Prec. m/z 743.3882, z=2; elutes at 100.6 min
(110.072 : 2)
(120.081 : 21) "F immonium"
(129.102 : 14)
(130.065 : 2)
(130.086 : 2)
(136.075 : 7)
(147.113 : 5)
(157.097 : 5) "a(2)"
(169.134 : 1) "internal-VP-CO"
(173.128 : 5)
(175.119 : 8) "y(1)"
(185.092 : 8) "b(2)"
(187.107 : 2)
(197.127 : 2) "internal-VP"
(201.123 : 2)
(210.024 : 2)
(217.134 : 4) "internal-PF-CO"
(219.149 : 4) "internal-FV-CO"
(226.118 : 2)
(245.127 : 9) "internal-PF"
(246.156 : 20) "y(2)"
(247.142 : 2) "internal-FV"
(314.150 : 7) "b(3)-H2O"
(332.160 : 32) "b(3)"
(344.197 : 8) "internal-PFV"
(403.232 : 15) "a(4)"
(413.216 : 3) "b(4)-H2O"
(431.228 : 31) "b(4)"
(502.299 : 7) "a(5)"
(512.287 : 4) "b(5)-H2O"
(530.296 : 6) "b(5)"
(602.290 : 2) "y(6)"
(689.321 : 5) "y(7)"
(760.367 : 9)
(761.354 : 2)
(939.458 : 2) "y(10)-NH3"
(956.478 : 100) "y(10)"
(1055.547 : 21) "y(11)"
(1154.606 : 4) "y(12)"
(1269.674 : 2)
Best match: SPFVVPVASPSGDAR
Match confidence: 99%
Other contenders: n/a
Formula: C66H104N18O21; Intensity explained: 85%; Backbone bonds with an ion: 8 of 14; Protein: Filamin-A (FLNA, P21333); Measured neutral mass: 1484.762 Da; Order taken from the database: S1-P2, P6-A8, P10-D13

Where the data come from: Derived from Homo sapiens. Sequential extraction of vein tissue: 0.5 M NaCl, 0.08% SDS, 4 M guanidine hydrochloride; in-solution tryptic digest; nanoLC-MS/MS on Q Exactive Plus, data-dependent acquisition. Sample conditions: material: saphenous vein tissue; clinical group: varicose vein; extract: 0.5 M NaCl extract. Fragmentation was carried out by HCD.